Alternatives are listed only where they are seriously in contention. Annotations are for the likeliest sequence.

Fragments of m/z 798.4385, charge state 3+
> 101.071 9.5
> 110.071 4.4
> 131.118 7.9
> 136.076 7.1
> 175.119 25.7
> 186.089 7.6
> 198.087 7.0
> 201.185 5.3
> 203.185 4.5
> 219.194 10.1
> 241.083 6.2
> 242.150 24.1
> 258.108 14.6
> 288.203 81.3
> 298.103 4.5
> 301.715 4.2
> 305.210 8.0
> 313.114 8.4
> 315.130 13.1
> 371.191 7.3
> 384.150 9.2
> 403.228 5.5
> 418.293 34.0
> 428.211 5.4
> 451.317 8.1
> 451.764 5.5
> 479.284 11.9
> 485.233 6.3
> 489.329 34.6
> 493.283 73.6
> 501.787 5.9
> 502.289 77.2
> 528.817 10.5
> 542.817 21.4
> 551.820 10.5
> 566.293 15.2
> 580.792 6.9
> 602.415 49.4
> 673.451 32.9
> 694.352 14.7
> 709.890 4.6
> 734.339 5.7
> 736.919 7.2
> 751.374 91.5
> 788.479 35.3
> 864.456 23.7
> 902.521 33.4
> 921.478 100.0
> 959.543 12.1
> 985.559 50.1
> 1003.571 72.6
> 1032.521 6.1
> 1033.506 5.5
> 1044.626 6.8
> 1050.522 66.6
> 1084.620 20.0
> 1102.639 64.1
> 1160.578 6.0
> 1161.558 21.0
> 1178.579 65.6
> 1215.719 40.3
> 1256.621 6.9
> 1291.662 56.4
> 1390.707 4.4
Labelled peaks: 175.119 y1 +R | 288.203 y2 +I | 403.228 y3 +N(deam) | 566.293 y4 +Y | 694.352 y5 +Q | 751.374 y6 +G | 864.456 y7 +L | 921.478 y8 +G | 1050.522 y9 +E | 1178.579 y10 +Q | 1291.662 y11 +I | 418.293 b1 +(itraq8)-I | 489.329 b2 +A | 602.415 b3 +I | 673.451 b4 +A | 788.479 b5 +D | 902.521 b6 +N | 1003.571 b7 +T | 1102.639 b8 +V | 1215.719 b9 +I | 734.339 y6-NH3 | 1032.521 y9-H2O | 1033.506 y9-NH3 | 1160.578 y10-H2O | 1161.558 y10-NH3 | 580.792 y10-H2O 2+ | 985.559 b7-H2O | 1084.620 b8-H2O | 186.089 int GQ | 242.150 int IQ | 258.108 int QE | 315.130 int QEG | 371.191 int IQE | 428.211 int IQEG | 101.071 imm Q | 136.076 imm Y | 305.210 cleaved tag
Candidates, best first: {"(itraq8)-IAIADNTVIQEGLGQYN(deam)IR": "99%"}
Calculated monoisotopic mass: 2392.2905 Da
Explained intensity: 77%
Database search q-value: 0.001
Organism: Phaeodactylum tricornutum
Precursor neutral mass: 2392.294 Da

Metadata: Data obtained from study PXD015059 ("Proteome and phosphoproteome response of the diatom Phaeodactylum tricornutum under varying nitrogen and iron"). Source organism: Phaeodactylum tricornutum. The sample: material: cells. enzyme=trypsin. The measurements were made on LTQ Orbitrap Velos.